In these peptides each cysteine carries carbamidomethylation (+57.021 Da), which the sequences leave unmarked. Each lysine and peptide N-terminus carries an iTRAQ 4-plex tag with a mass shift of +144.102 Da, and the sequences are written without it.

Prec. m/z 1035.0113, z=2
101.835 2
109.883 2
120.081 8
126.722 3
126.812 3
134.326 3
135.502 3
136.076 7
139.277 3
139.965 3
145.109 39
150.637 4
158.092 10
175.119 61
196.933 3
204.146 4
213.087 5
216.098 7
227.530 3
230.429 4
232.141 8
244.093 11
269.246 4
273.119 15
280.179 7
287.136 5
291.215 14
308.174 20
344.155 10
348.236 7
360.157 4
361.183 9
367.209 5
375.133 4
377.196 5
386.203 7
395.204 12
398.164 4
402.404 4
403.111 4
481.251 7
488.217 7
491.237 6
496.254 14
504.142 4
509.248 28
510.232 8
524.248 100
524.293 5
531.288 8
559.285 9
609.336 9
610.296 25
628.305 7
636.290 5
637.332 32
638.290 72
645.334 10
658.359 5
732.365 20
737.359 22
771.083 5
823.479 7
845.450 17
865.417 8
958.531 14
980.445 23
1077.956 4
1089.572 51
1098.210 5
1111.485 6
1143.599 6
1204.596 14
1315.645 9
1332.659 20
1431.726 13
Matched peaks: 175.119 y1 +R; 361.183 y3 +AD; 531.288 y5 +AV; 645.334 y6 +N; 732.365 y7 +S; 845.450 y8 +L; 958.531 y9 +I; 1089.572 y10 +M; 1204.596 y11 +D; 1332.659 y12 +Q; 1431.726 y13 +V; 308.174 b1 +Y; 395.204 b2 +S; 509.248 b3 +N; 638.290 b4 +E; 737.359 b5 +V; 865.417 b6 +Q; 980.445 b7 +D; 1111.485 b8 +M; 158.092 y1-NH3; 273.119 y2-NH3; 344.155 y3-NH3; 628.305 y6-NH3; 377.196 b2-H2O; 491.237 b3-H2O; 280.179 a1; 367.209 a2; 481.251 a3; 610.296 a4; 216.098 int NE-CO; 244.093 int NE; 360.157 int DMI; 375.133 int QDM; 386.203 int LSNA; 488.217 int QDMI; 136.076 Imm-Y; 145.109 intact tag
Rank 1: YSNEVQDMILSNAVADR 99%
Mass error: +3.1 ppm; Explained intensity: 65%; Bonds covered: 14 of 16; Observed mass: 2068.008 Da

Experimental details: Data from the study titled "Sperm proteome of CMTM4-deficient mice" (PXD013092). Origin (species): Mus musculus. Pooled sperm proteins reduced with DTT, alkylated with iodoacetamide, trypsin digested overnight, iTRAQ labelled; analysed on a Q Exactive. Conditions of this sample: material: sperm; itraq mix: Cmtm4 knockout and wild type. Proteins were cut into peptides with trypsin. Source instrument: Q Exactive.